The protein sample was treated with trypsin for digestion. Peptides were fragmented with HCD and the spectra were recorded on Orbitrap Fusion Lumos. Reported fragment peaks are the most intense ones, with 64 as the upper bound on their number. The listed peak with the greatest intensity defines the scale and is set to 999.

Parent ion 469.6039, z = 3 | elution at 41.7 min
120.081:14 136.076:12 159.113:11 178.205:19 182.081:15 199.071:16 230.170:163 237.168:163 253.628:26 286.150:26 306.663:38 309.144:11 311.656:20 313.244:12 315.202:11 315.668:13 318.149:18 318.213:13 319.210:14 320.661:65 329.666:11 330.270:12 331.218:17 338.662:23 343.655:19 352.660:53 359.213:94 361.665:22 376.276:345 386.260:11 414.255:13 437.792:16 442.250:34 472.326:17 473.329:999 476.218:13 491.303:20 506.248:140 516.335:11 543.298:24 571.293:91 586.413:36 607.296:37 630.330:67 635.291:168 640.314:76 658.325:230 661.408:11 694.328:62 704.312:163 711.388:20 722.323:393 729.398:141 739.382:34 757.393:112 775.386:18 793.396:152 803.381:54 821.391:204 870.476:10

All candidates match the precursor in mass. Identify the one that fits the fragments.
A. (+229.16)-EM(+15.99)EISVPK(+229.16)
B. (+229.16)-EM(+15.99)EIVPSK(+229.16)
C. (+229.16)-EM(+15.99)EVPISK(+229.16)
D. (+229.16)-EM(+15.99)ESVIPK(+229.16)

Choice D, (+229.16)-EM(+15.99)ESVIPK(+229.16). Matched b and y ions: 6 for A, 4 for B, 4 for C and 9 for D.

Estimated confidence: confident, 99%
Peak assignments: 230.170 is whole tag | 237.168 is y2(2+) | 331.218 is a1 | 359.213 is b1 | 376.276 is y1 | 442.250 is b2-CH4SO | 473.329 is y2 | 506.248 is b2 | 571.293 is b3-CH4SO | 586.413 is y3 | 607.296 is a3 | 635.291 is b3 | 658.325 is b4-CH4SO | 694.328 is a4 | 704.312 is b4-H2O | 722.323 is b4 | 757.393 is b5-CH4SO | 793.396 is a5 | 803.381 is b5-H2O | 821.391 is b5 | 870.476 is b6-CH4SO